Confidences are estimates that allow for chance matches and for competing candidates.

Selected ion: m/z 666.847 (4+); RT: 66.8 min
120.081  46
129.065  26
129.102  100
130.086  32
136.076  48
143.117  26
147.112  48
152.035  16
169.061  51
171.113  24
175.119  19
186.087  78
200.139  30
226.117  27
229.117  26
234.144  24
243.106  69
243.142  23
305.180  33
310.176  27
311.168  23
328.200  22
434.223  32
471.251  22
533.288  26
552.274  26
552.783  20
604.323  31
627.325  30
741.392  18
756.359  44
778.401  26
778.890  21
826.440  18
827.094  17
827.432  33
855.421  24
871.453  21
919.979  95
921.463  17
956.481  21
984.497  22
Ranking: {"GQGIVNKEPSVIGRPDFEHAVEASK": 0.99}
Molecular formula: C116H186N34O38
Monoisotopic mass: 2663.3667 Da
Matched intensity: 70%
Bond coverage: 13 of 24
Observed mass: 2663.359 Da
Residues whose order the peaks leave open: G1-Q2, I4-K7, S10-V11, I12-E18
Peaks accounted for: 120.081 [immonium F] | 129.102 [y1-H2O+] | 130.086 [y1-NH3+] | 143.117 [int(GI-CO)] | 147.112 [y1+] | 169.061 [b2-NH3+] | 171.113 [int(GI)] | 186.087 [b2+] | 229.117 [int(VE)] | 234.144 [y2+] | 243.106 [b3+] | 243.142 [int(NK)] | 305.180 [y3+] | 434.223 [y4+] | 471.251 [int(VNKE)] | 533.288 [y5+] | 552.274 [b6-NH3+] | 604.323 [y6+] | 741.392 [y7+] | 778.401 [y14++] | 826.440 [b8+] | 827.094 [y23+++] | 827.432 [y23+++ isotope] | 871.453 [y16++] | 919.979 [y17++] | 984.497 [y18++]

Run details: The sample originates from Rattus norvegicus. Protein cleavage by trypsin. The peptides were measured on Q Exactive.